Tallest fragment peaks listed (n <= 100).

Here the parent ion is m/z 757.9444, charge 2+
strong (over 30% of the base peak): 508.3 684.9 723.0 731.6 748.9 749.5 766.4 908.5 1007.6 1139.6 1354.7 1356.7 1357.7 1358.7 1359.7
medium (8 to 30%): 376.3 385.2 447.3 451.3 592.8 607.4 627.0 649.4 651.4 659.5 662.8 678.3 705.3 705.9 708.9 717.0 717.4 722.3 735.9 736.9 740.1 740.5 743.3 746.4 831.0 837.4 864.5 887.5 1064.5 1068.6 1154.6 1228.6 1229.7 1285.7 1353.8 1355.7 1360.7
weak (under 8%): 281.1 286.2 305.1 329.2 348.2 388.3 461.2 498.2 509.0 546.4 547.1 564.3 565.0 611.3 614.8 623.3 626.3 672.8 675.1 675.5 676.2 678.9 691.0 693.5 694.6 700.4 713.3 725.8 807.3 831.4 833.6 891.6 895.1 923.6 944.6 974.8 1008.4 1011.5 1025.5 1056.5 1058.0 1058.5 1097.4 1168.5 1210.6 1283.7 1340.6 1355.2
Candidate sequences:
  (+304.21)-AAGFDAAVGK(+304.21) (near certain, 99%)
PTMs: a TMTpro tag on the N-terminus and a TMTpro tag on K10; Monoisotopic mass: 1513.8750 Da; Matched intensity: 31%; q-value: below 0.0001; From protein: Uncharacterized protein (KY5_5915, A0A291QHL0); Taxon: Streptomyces formicae
Labelled peaks:
a1+ 348.2
b1+ 376.3
b2+ 447.3
y1+ 451.3
y2+ 508.3
y3+ 607.4
a4+ 623.3
b4+ 651.4
prec-H2O++ 748.9
y5+ 749.5
b5+ 766.4
b6+ 837.4
y6+ 864.5
b7+ 908.5
b8+ 1007.6
b8+ isotope 1008.4
y7+ 1011.5
b9+ 1064.5
y8+ 1068.6
y9+ 1139.6

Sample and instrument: The sample material stems from Streptomyces formicae. Sample conditions: material: whole-cell biomass; medium: SFM agar; time: 5 days growth. The protease used was trypsin. Instrument used: Orbitrap Eclipse. Fragmentation used: CID. Fragment masses are of low resolution, good to about 0.5 m/z.